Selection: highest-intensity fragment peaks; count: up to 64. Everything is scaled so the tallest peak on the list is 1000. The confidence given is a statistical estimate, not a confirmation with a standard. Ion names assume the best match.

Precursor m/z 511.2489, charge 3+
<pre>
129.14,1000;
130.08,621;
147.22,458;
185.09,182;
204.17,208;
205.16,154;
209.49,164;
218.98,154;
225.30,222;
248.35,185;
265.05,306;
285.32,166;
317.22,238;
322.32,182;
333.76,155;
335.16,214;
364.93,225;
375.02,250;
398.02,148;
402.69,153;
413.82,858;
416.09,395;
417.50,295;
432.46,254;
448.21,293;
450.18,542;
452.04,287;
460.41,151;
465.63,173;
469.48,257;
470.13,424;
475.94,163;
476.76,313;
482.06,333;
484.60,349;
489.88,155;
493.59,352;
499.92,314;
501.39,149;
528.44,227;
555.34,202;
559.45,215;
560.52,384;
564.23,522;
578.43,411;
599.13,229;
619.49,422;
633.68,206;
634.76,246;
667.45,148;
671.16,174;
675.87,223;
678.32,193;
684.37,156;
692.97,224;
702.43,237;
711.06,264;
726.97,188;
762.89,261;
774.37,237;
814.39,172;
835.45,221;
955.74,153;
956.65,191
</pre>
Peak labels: y1 = 147.22 | y2 = 248.35 | y3 = 335.16 | y4 = 450.18 | y5 = 578.43 | y8 = 835.45 | y9++ = 499.92 | y9+++ = 333.76 | y10++ = 564.23 | y12++ = 692.97 | y1-H2O = 129.14 | y3-H2O = 317.22
Leading candidate: M(+15.99)EKEYGSLKDSTK
How sure: very high, 99%
Modified residues: oxidation on M1
Calculated monoisotopic mass: 1530.7236 Da
Precursor mass error: +0.8 ppm
Intensity explained: 26%
Bond coverage: 9 of 12
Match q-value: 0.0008
Species: Homo sapiens
Neutral mass: 1530.725 Da

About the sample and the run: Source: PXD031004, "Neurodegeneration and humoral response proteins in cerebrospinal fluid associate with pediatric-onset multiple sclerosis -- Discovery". The sample originates from Homo sapiens. Recorded for this sample: material: cerebrospinal fluid; time: first demyelinating attack. Digest: trypsin. The instrument was Orbitrap Fusion. MS2 resolution: low (0.5 m/z tolerance).